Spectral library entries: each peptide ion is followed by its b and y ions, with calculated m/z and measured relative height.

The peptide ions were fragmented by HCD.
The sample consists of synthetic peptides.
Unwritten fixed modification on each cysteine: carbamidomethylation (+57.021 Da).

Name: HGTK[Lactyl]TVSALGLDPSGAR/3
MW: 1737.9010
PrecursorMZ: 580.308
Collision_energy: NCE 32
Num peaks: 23
175.119 26 y1
296.135 3 b3
303.178 9 y3
348.687 2 b6 2+
390.210 4 y4
392.203 7 b7 2+
484.264 7 b9 2+
487.262 100 y5
496.251 5 b4
569.317 4 b11 2+
597.299 10 b5
602.289 13 y6
696.367 9 b6
715.373 8 y7
718.873 2 b14 2+
722.394 1 y14 2+
747.383 13 b15 2+
772.395 26 y8
783.400 9 b7
854.437 20 b8
885.479 7 y9
967.521 4 b9
1024.542 11 b10

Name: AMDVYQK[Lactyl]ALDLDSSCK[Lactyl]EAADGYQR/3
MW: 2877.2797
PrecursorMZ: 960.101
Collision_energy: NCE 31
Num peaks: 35
175.119 35 y1
203.085 10 b2
303.178 37 y2
318.112 47 b3
319.648 1 y5 2+
417.180 29 b4
454.713 2 b7 2+
455.207 3 y8 2+
466.241 12 y3
523.262 100 y4
546.773 1 b9 2+
555.265 8 y9 2+
580.244 11 b5
638.289 57 y5
708.302 10 b6
709.326 78 y6
718.342 1 b12 2+
761.858 3 b13 2+
780.363 83 y7
908.418 21 b7
909.406 90 y8
979.455 23 b8
985.448 1 b16 2+
1049.969 1 b17 2+
1086.000 1 y18 2+
1092.539 12 b9
1109.522 40 y9
1178.520 2 b20 2+
1207.030 1 b21 2+
1207.566 15 b10
1281.095 1 y21 2+
1320.650 3 b11
1404.129 1 y23 2+
1435.677 2 b12
1609.741 1 b14

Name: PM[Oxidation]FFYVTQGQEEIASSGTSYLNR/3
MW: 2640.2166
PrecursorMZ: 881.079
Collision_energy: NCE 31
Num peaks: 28
175.119 68 y1
245.095 25 b2
289.162 22 y2
392.164 49 b3
492.741 7 y9 2+
528.259 26 y10 2+
539.232 38 b4
565.309 12 y4
649.323 2 y12 2+
652.341 23 y5
702.296 37 b5
753.389 39 y6
801.364 72 b6
810.410 58 y7
897.442 16 y8
902.412 11 b7
970.471 4 y18 2+
984.474 64 y9
1030.470 6 b8
1055.512 100 y10
1087.492 4 b9
1125.537 4 y20 2+
1168.596 21 y11
1199.072 16 y21 2+
1297.638 14 y12
1344.593 2 b11
1426.681 9 y13
1473.635 9 b12

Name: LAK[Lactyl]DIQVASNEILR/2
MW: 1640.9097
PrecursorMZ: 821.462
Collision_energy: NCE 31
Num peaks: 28
175.119 28 y1
185.128 12 b2
288.203 15 y2
385.245 51 b3
401.287 10 y3
401.725 1 y7 2+
451.259 1 y8 2+
500.271 58 b4
530.330 5 y4
571.830 1 y10 2+
613.356 12 b5
621.322 1 b11 2+
644.373 7 y5
729.402 3 y12 2+
731.405 37 y6
734.406 1 b13 2+
741.414 8 b6
764.920 1 y13 2+
802.442 100 y7
840.483 5 b7
901.510 70 y8
911.520 2 b8
1029.569 88 y9
1142.653 35 y10
1241.637 6 b11
1257.680 56 y11
1457.796 6 y12
1528.833 1 y13

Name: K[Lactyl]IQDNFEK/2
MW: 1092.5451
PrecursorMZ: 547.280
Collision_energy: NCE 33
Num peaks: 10
147.113 62 y1
276.155 31 y2
314.207 19 b2
423.224 10 y3
442.266 6 b3
537.267 21 y4
652.294 23 y5
780.352 100 y6
818.404 14 b6
893.436 37 y7

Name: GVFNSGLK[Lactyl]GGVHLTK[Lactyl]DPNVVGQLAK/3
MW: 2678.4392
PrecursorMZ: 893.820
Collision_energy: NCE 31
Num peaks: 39
147.113 39 y1
157.097 55 b2
218.150 26 y2
304.166 26 b3
331.234 32 y3
418.208 19 b4
438.235 1 b8 2+
463.277 21 y9 2+
505.241 16 b5
516.314 100 y5
520.790 6 y10 2+
562.262 7 b6
615.382 32 y6
620.848 9 y11 2+
671.372 3 y12 2+
675.346 3 b7
714.451 1 y7
720.386 3 b14 2+
727.914 2 y13 2+
796.444 22 y14 2+
828.494 9 y8
845.978 2 y15 2+
874.489 15 y16 2+
875.462 23 b8
902.999 75 y17 2+
925.547 95 y9
932.484 3 b9
1003.057 52 y18 2+
1040.573 22 y10
1059.599 11 y19 2+
1088.110 82 y20 2+
1131.626 71 y21 2+
1188.648 29 y22 2+
1240.690 9 y11
1262.182 8 y23 2+
1341.737 30 y12
1454.821 4 y13
1591.880 2 y14
1747.970 1 y16

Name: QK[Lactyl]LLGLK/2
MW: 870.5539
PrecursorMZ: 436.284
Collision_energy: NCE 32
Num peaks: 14
147.113 87 y1
260.197 16 y2
272.197 1 y5 2+
278.179 1 b4 2+
317.218 100 y3
329.182 14 b2
372.255 3 y6 2+
430.302 58 y4
442.266 6 b3
543.386 71 y5
555.350 1 b4
612.372 6 b5
725.456 4 b6
743.503 12 y6

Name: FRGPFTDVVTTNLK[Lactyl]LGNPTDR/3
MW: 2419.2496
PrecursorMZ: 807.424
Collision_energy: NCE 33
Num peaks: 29
175.119 29 y1
290.146 4 y2
304.177 2 b2
330.159 2 y6 2+
411.201 5 b7 2+
458.251 1 b4
460.735 12 b8 2+
488.246 45 y4
510.269 4 b9 2+
560.793 4 b10 2+
602.289 18 y5
605.319 4 b5
659.311 100 y6
668.338 2 b12 2+
724.880 7 b13 2+
772.395 78 y7
821.394 43 b7
920.462 33 b8
972.511 50 y8
1019.531 32 b9
1085.595 16 y9
1120.579 9 b10
1199.638 14 y10
1221.626 3 b11
1300.686 10 y11
1335.669 11 b12
1401.733 12 y12
1448.753 17 b13
1648.869 3 b14

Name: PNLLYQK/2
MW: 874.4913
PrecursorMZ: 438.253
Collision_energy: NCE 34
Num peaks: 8
147.113 100 y1
212.103 92 b2
275.171 25 y2
325.187 63 b3
438.235 67 y3
551.319 17 y4
664.403 18 y5
778.446 23 y6

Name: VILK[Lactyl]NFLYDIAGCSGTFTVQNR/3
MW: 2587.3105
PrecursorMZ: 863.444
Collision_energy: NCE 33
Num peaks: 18
175.119 43 y1
213.160 28 b2
289.162 23 y2
417.220 60 y3
505.257 18 y9 2+
516.289 46 y4
526.360 17 b4
617.337 60 y5
640.403 9 b5
764.405 67 y6
787.471 43 b6
865.453 41 y7
900.555 58 b7
922.474 84 y8
1009.506 100 y9
1063.619 12 b8
1178.646 57 b9
1226.558 38 y11

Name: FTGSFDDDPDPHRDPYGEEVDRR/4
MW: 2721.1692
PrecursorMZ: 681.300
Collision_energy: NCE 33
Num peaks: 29
166.114 29 y2 2+
175.119 21 y1
249.123 17 b2
273.161 4 y4 2+
306.145 1 b3
331.220 18 y2
337.683 6 y5 2+
393.177 2 b4
430.715 2 y7 2+
512.246 2 y8 2+
542.597 80 y13 3+
560.773 100 y9 2+
580.940 1 y14 3+
613.291 77 y15 3+
618.286 2 y10 2+
651.633 9 y16 3+
689.975 7 y17 3+
728.318 14 y18 3+
777.340 10 y19 3+
806.351 9 y20 3+
813.393 37 y13 2+
825.358 27 y21 3+
859.041 5 y22 3+
860.422 2 y7
919.432 14 y15 2+
1034.459 2 y17 2+
1091.973 2 y18 2+
1120.538 4 y9
1196.485 1 b21 2+

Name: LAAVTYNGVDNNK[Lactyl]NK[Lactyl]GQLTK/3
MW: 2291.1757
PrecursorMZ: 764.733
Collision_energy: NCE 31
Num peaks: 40
147.113 53 y1
185.128 100 b2
248.160 69 y2
256.166 95 b3
355.234 15 b4
361.245 39 y3
373.724 4 y6 2+
430.745 2 y7 2+
456.282 9 b5
489.303 21 y4
530.803 4 y8 2+
546.325 72 y5
587.825 4 y9 2+
619.345 9 b6
644.846 2 y10 2+
702.360 3 y11 2+
716.857 3 b13 2+
733.388 5 b7
746.441 29 y6
780.405 1 y13 2+
790.409 4 b8
860.484 64 y7
873.936 2 b15 2+
889.478 2 b9
902.447 4 b16 2+
918.958 3 y15 2+
969.482 1 y16 2+
1004.505 3 b10
1054.535 1 y18 2+
1060.600 25 y8
1090.053 1 y19 2+
1118.548 3 b11
1174.643 7 y9
1232.591 2 b12
1288.686 4 y10
1403.713 15 y11
1432.707 1 b13
1502.781 1 y12
1546.750 1 b14
1559.802 3 y13

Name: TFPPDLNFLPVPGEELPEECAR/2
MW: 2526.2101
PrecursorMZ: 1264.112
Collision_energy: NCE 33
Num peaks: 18
175.119 8 y1
246.156 2 y2
249.123 6 b2
406.187 6 y3
535.229 6 y4
761.325 16 y6
874.409 10 y7
932.451 2 b8
1003.451 6 y8
1045.535 2 b9
1140.054 27 y20 2+
1189.515 3 y10
1286.568 58 y11
1385.637 4 y12
1482.689 100 y13
1595.773 14 y14
1742.842 5 y15
1856.885 4 y16